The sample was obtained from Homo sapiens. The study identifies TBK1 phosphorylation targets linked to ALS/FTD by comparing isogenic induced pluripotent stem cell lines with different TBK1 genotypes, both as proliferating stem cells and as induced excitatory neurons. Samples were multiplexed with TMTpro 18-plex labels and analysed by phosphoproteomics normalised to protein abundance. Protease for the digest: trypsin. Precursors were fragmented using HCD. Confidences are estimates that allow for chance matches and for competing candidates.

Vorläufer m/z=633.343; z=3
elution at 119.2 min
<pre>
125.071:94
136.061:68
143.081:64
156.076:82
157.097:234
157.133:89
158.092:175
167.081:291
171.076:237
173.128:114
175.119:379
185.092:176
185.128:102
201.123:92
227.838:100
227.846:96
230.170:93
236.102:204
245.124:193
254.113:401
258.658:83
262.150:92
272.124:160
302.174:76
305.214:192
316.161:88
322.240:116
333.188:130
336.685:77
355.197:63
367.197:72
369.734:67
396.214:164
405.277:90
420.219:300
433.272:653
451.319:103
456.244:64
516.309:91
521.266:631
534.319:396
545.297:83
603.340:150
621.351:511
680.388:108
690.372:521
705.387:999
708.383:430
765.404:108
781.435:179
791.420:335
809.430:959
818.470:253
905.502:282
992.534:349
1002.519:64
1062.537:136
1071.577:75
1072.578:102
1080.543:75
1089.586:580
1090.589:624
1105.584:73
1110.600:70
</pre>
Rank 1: (tmtpro)-QTSSTPSSLALTSASR 0.99
PTMs: a TMTpro tag on the N-terminus
Molecular formula: C72[13C]7H137N21[15N]2O30
Theoretical neutral mass: 1897.0077 Da
Bonds covered: 14 of 15
Species: Homo sapiens
Precursor neutral mass: 1897.007 Da
Order not shown by the fragments: A10-L11
Labelled peaks:
157.097: int. PS-CO
157.133: int. LA-CO
158.092: y1-NH3
167.081: int. PS-H2O
173.128: int. SL-CO
175.119: y1
185.092: int. PS
185.128: int. LA
201.123: int. SL
245.124: y2-NH3
254.113: int. PSS-H2O
262.150: y2
272.124: int. PSS
305.214: tag ion
316.161: y3-NH3
333.188: y3
405.277: a1
420.219: y4
433.272: b1
456.244: int. PSSLA
516.309: b2-H2O
521.266: y5
534.319: b2
545.297: y11++
603.340: b3-H2O
621.351: b3
680.388: a4
690.372: b4-H2O
705.387: y7
708.383: b4
781.435: a5
791.420: b5-H2O
809.430: b5
818.470: y8
905.502: y9
992.534: y10
1062.537: b8-H2O
1071.577: y11-H2O
1080.543: b8
1089.586: y11
1090.589: y11 iso1